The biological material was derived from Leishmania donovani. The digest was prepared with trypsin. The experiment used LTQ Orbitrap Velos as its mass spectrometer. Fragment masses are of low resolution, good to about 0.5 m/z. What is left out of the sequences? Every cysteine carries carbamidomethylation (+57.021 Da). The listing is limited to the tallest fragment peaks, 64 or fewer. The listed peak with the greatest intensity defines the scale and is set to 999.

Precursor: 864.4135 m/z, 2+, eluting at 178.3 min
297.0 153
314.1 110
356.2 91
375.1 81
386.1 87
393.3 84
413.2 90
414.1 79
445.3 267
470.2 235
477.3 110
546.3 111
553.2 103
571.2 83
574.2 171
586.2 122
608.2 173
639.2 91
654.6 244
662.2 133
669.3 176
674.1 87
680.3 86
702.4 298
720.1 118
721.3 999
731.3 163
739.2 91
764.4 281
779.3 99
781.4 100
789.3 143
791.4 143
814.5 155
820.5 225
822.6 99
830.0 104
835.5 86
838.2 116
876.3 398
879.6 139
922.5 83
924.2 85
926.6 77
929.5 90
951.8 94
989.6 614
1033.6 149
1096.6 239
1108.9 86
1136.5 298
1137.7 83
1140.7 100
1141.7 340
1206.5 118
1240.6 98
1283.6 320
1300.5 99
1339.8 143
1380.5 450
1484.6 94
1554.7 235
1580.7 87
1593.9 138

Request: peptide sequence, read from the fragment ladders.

The 2+ precursor at m/z 864.4135 corresponds to a neutral mass of 1726.812 Da.

y ions read from the C-terminal end; the starting point is water plus a proton (19.018):
y 356.2: +337.2 = a gap (residues unknown)
y 413.2: +57.0 = G
y 470.2: +57.0 = G
y 571.2: +101.0 = T
y 702.4: +131.2 = M
y 789.3: +86.9 = S
y 876.3: +87.0 = S
y 989.6: +113.3 = L/I
y 1136.5: +146.9 = F
y 1283.6: +147.1 = F
y 1380.5: +96.9 = P
Beyond the last y ion, up to the whole peptide (MH+): 347.3 = a gap (residues unknown)

That gives [347.3]PFFLSSMTGG[337.2]; these steps do not settle the rest. Any L could be I.

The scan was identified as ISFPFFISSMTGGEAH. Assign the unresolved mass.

ISF accounts for the 347.3 gap (calc. 347.185).
EAH accounts for the 337.2 gap (calc. 337.139).
Total: 1726.802 Da calculated, 1726.812 Da from the precursor.

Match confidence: firm
Annotation: 356.2 is y3, 413.2 is y4, 445.3 is b4, 470.2 is y5, 553.2 is y6-H2O, 571.2 is y6, 574.2 is b5-H2O, 702.4 is y7, 721.3 is b6-H2O, 764.4 is y14++, 789.3 is y8, 876.3 is y9, 989.6 is y10, 1136.5 is y11, 1240.6 is b11-H2O, 1283.6 is y12, 1380.5 is y13, 1554.7 is b15-H2O